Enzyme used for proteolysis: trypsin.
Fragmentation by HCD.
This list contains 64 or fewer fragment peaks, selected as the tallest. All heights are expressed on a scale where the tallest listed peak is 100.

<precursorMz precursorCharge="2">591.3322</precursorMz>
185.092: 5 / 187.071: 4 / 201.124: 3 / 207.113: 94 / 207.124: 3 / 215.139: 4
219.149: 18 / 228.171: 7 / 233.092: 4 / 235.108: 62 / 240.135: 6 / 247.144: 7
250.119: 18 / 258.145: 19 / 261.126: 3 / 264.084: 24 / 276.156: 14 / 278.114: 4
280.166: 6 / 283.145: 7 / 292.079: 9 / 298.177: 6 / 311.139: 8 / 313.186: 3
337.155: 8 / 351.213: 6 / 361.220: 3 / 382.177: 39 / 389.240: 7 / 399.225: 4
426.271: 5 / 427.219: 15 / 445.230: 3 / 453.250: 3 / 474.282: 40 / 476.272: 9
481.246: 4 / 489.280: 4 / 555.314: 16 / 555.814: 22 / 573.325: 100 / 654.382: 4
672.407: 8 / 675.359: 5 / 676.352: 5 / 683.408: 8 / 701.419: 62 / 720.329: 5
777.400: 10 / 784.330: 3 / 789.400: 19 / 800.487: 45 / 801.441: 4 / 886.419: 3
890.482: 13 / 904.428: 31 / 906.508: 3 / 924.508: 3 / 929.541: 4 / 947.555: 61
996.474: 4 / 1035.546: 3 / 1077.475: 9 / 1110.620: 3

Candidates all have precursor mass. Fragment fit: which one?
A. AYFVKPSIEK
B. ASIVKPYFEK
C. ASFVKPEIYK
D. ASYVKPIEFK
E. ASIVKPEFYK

A - AYFVKPSIEK.

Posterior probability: 99%
Identified fragments: 185.092 = int(PS) | 201.124 = int(SI) | 207.113 = a_2 | 219.149 = int(FV-CO) | 228.171 = int(VK) | 235.108 = b_2 | 247.144 = int(FV) | 258.145 = y_2-H2O | 276.156 = y_2 | 280.166 = int(PSI-H2O) | 283.145 = int(YF-CO) | 298.177 = int(PSI) | 311.139 = int(YF) | 313.186 = int(KPS) | 351.213 = y_6++ | 382.177 = b_3 | 389.240 = y_3 | 426.271 = int(KPSI) | 427.219 = int(PSIE) | 453.250 = a_4 | 474.282 = y_8++ | 476.272 = y_4 | 481.246 = b_4 | 555.314 = y_5-H2O | 555.814 = y_9++ | 573.325 = y_5 | 683.408 = y_6-H2O | 701.419 = y_6 | 800.487 = y_7 | 906.508 = b_8 | 929.541 = y_8-H2O | 947.555 = y_8 | 1035.546 = b_9 | 1110.620 = y_9